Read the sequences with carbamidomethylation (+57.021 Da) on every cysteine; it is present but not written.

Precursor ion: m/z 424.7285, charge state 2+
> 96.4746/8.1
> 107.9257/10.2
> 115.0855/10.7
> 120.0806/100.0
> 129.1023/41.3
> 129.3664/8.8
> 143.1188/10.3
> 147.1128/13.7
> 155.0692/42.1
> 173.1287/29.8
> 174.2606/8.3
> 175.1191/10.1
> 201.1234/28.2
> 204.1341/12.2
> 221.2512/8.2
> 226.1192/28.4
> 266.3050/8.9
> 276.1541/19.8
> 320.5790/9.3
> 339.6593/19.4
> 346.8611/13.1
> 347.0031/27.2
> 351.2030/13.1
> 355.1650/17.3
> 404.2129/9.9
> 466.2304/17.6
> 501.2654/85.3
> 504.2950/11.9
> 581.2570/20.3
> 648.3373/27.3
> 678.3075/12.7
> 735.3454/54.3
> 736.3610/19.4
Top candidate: LSFPQEK
P(correct): 99%
Other candidates: none close
Chemical formula: C39H61N9O12; Error: -1.8 ppm; Explained intensity: 51%; Bonds covered: 5 of 6; Residues whose order the peaks leave open: L1-S2
Ions assigned: imm F = 120.0806, y4 = 501.2654, y1-H2O = 129.1023, a2 = 173.1287, PQ internal = 226.1192, b2 = 201.1234, y5 = 648.3373, y2 = 276.1541, y1 = 147.1128, y3 = 404.2129

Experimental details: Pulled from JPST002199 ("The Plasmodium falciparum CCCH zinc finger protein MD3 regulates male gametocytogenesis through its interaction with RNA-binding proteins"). Sample conditions: organism: Plasmodium falciparum. Cleaved with trypsin. The peptide ions were fragmented by HCD.